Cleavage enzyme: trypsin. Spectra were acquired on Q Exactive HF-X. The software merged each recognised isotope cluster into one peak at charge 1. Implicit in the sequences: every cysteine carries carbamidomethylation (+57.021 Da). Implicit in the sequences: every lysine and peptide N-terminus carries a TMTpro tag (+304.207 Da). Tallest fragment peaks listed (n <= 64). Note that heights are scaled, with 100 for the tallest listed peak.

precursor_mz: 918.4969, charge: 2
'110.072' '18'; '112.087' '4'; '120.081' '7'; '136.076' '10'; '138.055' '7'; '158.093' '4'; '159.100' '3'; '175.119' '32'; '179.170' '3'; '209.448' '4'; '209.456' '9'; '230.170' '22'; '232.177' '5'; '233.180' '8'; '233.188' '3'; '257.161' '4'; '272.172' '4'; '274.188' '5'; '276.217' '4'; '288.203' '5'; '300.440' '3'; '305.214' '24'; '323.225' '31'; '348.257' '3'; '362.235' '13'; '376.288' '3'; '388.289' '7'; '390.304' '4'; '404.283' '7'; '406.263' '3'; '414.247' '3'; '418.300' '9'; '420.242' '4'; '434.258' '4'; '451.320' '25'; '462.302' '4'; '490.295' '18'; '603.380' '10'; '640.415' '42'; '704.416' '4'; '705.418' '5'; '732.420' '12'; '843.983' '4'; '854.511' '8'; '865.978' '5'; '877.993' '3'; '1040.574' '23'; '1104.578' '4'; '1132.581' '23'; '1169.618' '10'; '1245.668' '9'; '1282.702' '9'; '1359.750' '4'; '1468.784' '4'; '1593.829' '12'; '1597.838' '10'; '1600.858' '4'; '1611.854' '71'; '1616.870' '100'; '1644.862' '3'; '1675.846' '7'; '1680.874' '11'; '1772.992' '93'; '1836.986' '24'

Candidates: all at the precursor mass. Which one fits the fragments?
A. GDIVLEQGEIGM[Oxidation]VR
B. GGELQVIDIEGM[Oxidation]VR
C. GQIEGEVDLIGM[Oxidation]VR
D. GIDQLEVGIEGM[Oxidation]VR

Option: C; peptide: GQIEGEVDLIGM[Oxidation]VR. Match counts for b and y ions: 5 for A, 3 for B, 10 for C and 3 for D.

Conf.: 99%
Assigned peaks: y1 +R = 175.119 | y2 +V = 274.188 | y6 = 704.416 | y10 = 1104.578 | b1 +G = 362.235 | b2 +Q = 490.295 | b3 +I = 603.380 | b4 +E = 732.420 | b8 = 1132.581 | b9 +L = 1245.668 | y1-NH3 = 158.093 | y2-NH3 = 257.161 | y4-CH4SO = 414.247 | y6-CH4SO = 640.415 | y8-CH4SO = 854.511 | y10-CH4SO = 1040.574 | y11-CH4SO = 1169.618 | y12-CH4SO = 1282.702 | b13-NH3 = 1644.862 | a2 = 462.302 | Imm-R-NH3 = 112.087 | whole tag = 305.214